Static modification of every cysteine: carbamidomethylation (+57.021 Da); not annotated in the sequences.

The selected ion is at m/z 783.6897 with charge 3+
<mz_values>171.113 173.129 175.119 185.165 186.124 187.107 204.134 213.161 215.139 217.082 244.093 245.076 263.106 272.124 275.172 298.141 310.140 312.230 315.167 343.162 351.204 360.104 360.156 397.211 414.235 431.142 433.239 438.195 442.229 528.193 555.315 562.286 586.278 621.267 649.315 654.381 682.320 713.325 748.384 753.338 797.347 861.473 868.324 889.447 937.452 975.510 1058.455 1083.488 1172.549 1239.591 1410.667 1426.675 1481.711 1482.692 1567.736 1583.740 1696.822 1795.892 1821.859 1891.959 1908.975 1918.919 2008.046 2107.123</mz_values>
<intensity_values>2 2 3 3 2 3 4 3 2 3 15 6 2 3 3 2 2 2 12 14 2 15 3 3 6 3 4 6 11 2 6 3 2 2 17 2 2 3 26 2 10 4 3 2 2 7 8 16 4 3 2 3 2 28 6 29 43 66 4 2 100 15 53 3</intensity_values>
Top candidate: DEDAPPN[Deamidated]GAPFDFNIVSEGTAGK
Reliability: highly likely, 95%
Formula: C102H149N25O39 | Intensity explained: 20% | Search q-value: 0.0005 | Protein: Desmoglein-2.1 (dsg2.1, H2EQR6) | Protein positions: 547-569 | Neutral mass: 2348.047 Da
Ion assignments:
m/z 204.134: y2
m/z 275.172: y3
m/z 433.239: y5
m/z 562.286: y6
m/z 649.315: y7
m/z 748.384: y8
m/z 861.473: y9
m/z 975.510: y10
m/z 1481.711: y14
m/z 1821.859: y18
m/z 1918.919: y19
m/z 245.076: b2
m/z 360.104: b3
m/z 431.142: b4
m/z 528.193: b5
m/z 868.324: b9
m/z 186.124: y2-H2O
m/z 187.107: y2-NH3
m/z 217.082: a2

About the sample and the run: The specimen is from Danio rerio. Sample details: material: regenerating mandible tissue. The digestion used trypsin. Acquisition instrument: Q Exactive HF. Multiply charged fragments may be listed at their singly charged m/z, since the data were charge-deconvoluted.